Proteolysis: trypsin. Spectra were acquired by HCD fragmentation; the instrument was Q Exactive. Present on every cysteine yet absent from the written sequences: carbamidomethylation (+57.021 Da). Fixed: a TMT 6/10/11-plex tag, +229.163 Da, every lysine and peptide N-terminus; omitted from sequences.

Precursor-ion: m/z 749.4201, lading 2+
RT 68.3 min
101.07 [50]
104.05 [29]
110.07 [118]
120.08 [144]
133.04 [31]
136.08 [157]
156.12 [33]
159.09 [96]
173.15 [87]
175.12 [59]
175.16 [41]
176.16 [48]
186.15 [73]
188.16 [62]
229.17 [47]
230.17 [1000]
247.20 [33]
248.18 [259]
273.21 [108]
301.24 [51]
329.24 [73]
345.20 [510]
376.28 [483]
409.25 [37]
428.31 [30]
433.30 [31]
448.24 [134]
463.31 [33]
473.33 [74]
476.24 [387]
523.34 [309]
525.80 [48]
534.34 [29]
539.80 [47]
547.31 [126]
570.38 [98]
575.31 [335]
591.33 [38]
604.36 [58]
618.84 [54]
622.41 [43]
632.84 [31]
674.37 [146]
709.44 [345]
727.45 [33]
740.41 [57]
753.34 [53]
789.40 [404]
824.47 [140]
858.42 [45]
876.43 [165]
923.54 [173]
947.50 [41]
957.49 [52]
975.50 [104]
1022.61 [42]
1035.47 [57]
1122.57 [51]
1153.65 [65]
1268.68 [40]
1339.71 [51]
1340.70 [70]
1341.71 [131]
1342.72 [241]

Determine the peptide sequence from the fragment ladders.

Taking the precursor at m/z 749.4201 with its charge of 2+, we get a neutral mass of 1496.826 Da.

y series, C-terminal residue first, counted from water plus a proton (19.018):
y1 376.28: +357.26 = K(+229.16)
y2 523.34: +147.06 = F
y3 622.41: +99.07 = V
y4 709.44: +87.03 = S
y5 824.47: +115.03 = D
y6 923.54: +99.07 = V
y7 1022.61: +99.07 = V
y8 1153.65: +131.04 = M
Going from the last y ion to the whole peptide (MH+): 344.18 = D with the terminal +229.16

The b series is read from the N-terminus and starts from a proton (1.007):
b1 345.20: +344.19 = D with the terminal +229.16
b2 476.24: +131.04 = M
b3 575.31: +99.07 = V
b4 674.37: +99.06 = V
b5 789.40: +115.03 = D
b6 876.43: +87.03 = S
b7 975.50: +99.07 = V
b8 1122.57: +147.07 = F
From the last b ion to the whole peptide (MH+, less water): 357.25 = K(+229.16)

The spectrum matches DMVVDSVFK, whose calculated mass is 1496.831 Da.

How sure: confident
Fragment assignments:
mz,ion
230.17,cleaved tag
345.20,b1
376.28,y1
789.40,b5
476.24,b2
709.44,y4
575.31,b3
523.34,y2
923.54,y6
876.43,b6
674.37,b4
120.08,immonium F
824.47,y5
448.24,a2
547.31,a3
975.50,b7
1153.65,y8
740.41,prec-H2O^2+
957.49,b7-H2O
1122.57,b8
858.42,b6-H2O
622.41,y3
1022.61,y7
947.50,a7
104.05,immonium M